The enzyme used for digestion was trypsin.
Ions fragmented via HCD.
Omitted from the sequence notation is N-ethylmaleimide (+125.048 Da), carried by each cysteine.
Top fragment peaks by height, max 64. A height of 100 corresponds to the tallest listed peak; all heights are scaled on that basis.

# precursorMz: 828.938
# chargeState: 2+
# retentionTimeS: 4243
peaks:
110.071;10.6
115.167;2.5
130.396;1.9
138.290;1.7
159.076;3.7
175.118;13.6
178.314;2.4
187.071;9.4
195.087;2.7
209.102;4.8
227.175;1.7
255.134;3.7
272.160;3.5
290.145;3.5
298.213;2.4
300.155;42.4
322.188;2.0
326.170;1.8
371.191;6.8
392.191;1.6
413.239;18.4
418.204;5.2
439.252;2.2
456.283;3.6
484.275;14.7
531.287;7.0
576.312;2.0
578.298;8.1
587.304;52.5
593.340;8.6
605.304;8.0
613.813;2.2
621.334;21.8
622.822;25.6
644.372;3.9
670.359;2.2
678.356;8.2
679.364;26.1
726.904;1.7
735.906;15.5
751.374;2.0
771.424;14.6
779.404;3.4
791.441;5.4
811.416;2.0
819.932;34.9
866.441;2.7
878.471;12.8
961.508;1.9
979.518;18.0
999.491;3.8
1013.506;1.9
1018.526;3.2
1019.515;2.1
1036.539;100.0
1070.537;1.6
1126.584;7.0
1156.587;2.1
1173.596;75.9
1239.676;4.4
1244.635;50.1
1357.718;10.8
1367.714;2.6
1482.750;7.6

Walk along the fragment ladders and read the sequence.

The neutral mass calculated from the precursor m/z 828.938 and charge 2+ is 1655.861 Da.

The y ions, taken from the C-terminus, build up from water plus a proton (19.018):
y1 175.118: +156.100 = R
y2 290.145: +115.027 = D
y3 418.204: +128.059 = Q
y4 531.287: +113.083 = L/I
y5 644.372: +113.085 = L/I
y6 791.441: +147.069 = F
y7 878.471: +87.030 = S
y8 979.518: +101.047 = T
y9 1036.539: +57.021 = G
y10 1173.596: +137.057 = H
y11 1244.635: +71.039 = A
y12 1357.718: +113.083 = L/I
What remains between the final y ion and the whole peptide (MH+)? 299.15 = a gap, perhaps L/I + W

We read the b series from the N-terminus, starting from a proton (1.007):
b 187.071: +186.064 = a gap, perhaps W, or A + D, or E + G
b 300.155: +113.084 = L/I
b 413.239: +113.084 = L/I
b 484.275: +71.036 = A
b 621.334: +137.059 = H
b 678.356: +57.022 = G
b 779.404: +101.048 = T
b 866.441: +87.037 = S
b 1013.506: +147.065 = F
b 1126.584: +113.078 = L/I
b 1239.676: +113.092 = L/I
b 1482.750: +243.074 = a gap, perhaps D + Q, or E + N
Final b -> MH+ less water: 156.11 = R

Reading, N- to C-terminus: [186.064]LLAHGTSFLLQDR (unresolved stretches are given as masses). L stands for leucine or isoleucine, which have the same mass.

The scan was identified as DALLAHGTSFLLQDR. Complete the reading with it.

186.064 Da is DA, whose residues add up to 186.064.
Whole peptide: calculated 1655.863 Da, measured 1655.861.

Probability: 99%
Peak identities:
- y9, 1036.54
- y10, 1173.60
- y10++, 587.30
- y11, 1244.64
- b3, 300.16
- p-H2O++, 819.93
- y12++, 679.36
- y11++, 622.82
- b6, 621.33
- b4, 413.24
- y8, 979.52
- y13++, 735.91
- b5, 484.28
- y14++, 771.42
- y1, 175.12
- y7, 878.47
- y12, 1357.72
- Imm-H, 110.07
- b2, 187.07
- a6, 593.34
- b7, 678.36
- y10-H2O++, 578.30
- b14, 1482.75
- y4, 531.29
- b11, 1126.58
- y6, 791.44
- y3, 418.20
- internal-AH, 209.10
- b12, 1239.68
- y5, 644.37
- a2, 159.08
- a5, 456.28
- a3, 272.16
- y2, 290.15
- b8, 779.40
- y9-H2O, 1018.53
- internal-HG, 195.09
- b9, 866.44
- internal-ALL, 298.21
- y11-H2O++, 613.81
- y12-H2O++, 670.36
- y9-NH3, 1019.52
- internal-LAH, 322.19
- y8-H2O, 961.51
- b10, 1013.51
- internal-LL, 227.18
- y13-H2O++, 726.90